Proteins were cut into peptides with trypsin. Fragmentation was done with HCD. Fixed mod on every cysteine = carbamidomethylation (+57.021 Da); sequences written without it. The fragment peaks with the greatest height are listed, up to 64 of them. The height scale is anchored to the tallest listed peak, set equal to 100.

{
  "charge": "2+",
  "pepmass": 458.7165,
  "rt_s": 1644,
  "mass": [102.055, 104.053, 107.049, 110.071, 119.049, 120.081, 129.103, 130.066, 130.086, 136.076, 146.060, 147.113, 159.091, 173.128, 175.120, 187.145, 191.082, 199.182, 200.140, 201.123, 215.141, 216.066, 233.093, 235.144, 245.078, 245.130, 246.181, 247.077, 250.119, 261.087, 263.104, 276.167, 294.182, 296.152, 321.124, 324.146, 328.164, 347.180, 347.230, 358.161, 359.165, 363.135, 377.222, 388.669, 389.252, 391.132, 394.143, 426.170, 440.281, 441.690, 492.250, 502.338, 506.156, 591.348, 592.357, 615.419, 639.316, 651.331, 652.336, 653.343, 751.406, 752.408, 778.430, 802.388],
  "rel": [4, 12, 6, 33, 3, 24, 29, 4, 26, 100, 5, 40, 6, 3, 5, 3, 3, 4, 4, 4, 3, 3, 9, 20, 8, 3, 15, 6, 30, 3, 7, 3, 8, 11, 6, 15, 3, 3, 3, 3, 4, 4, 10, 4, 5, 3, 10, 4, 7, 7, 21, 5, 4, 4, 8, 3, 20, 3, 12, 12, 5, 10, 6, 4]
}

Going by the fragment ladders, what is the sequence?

The precursor's neutral mass is 915.418 Da, given m/z 458.7165 and charge 2+.

Beginning at water plus a proton (19.018), read the y ions from the C-terminus:
y1 147.113: +128.095 = K
y2 246.181: +99.068 = V
y3 377.222: +131.041 = M
y4 492.250: +115.028 = D
y5 639.316: +147.066 = F
y6 802.388: +163.072 = Y
Intact peptide (MH+) less the final y ion: 114.04 = N

Answer: the peptide is NYFDMVK, with calculated mass 915.416 Da.

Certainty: very strong, 99%
Annotated peaks: y1 147.113; y2 246.181; y3 377.222; y4 492.250; y5 639.316; y6 802.388; y1-H2O 129.103; y1-NH3 130.086; b2-NH3 261.087; a2 250.119; internal DM 247.077; internal FD 263.104; internal FDM 394.143; internal YFD 426.170; imm. M 104.053; imm. F 120.081; imm. Y 136.076